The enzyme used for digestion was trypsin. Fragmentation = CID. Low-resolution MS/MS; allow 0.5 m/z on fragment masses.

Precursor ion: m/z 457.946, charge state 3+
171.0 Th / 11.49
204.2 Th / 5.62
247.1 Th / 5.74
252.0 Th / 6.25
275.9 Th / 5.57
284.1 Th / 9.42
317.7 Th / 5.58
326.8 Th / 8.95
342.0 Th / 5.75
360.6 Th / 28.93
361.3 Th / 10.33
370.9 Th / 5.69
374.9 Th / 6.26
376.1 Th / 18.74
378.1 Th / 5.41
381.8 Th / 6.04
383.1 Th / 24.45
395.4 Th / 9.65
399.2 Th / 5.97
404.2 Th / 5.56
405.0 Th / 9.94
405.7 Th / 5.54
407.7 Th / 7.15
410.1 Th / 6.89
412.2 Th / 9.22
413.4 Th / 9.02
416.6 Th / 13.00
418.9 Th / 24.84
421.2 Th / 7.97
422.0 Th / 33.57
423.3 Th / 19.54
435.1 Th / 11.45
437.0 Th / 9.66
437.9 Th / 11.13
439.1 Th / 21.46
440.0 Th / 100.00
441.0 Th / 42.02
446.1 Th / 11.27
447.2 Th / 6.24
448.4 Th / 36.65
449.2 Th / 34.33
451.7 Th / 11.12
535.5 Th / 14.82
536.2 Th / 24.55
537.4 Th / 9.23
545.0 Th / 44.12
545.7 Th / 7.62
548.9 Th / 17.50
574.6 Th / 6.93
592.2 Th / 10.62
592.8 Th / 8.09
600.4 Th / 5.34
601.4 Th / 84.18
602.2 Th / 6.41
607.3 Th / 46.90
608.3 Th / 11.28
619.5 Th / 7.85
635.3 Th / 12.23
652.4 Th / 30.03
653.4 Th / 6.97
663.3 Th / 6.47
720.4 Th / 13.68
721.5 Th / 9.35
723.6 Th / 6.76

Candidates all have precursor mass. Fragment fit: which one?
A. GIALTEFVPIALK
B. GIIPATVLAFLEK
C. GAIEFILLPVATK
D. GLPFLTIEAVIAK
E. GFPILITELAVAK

The answer is B.

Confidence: 98%
Peak identities: 171.0: b2, 284.1: b3, 317.7: b7-H2O++, 326.8: b7++, 360.6: y6++, 383.1: b8++, 418.9: b9++, 536.2: y4, 537.4: y4 iso1, 545.0: y10++, 548.9: b11++, 601.4: y11++, 607.3: y5, 608.3: y5 iso1, 652.4: b7, 653.4: b7 iso1, 720.4: y6